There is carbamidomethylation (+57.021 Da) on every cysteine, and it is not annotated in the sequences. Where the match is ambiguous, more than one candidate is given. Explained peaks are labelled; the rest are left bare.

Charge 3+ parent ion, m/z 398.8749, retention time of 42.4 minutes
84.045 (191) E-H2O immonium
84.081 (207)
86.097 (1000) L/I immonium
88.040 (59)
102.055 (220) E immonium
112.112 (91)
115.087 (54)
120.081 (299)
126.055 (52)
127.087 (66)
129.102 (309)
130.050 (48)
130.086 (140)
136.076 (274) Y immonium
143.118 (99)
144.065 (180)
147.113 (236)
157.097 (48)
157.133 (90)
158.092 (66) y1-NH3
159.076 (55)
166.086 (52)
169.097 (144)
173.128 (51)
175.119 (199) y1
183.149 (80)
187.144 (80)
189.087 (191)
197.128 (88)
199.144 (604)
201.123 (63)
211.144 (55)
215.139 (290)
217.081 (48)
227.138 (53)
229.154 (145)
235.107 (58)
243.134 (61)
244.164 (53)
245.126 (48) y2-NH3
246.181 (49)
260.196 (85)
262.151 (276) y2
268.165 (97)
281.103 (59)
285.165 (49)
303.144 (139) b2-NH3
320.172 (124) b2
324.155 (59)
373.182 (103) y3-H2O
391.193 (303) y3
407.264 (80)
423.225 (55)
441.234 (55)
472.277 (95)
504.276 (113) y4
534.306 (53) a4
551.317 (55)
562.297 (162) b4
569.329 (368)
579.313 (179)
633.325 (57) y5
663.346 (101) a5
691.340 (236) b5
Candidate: YRIEELESR
Reliability: 99%
Not ruled out: nothing close
Molecular formula: C51H83N15O18
Calculated monoisotopic mass: 1193.6041 Da
Bond coverage: 6 of 8
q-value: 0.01
Observed mass: 1193.603 Da
Residues whose order the peaks leave open: Y1-R2, I3-E4

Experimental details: Protease for the digest: trypsin. Instrument used: Q Exactive Plus. Fragmentation used: HCD.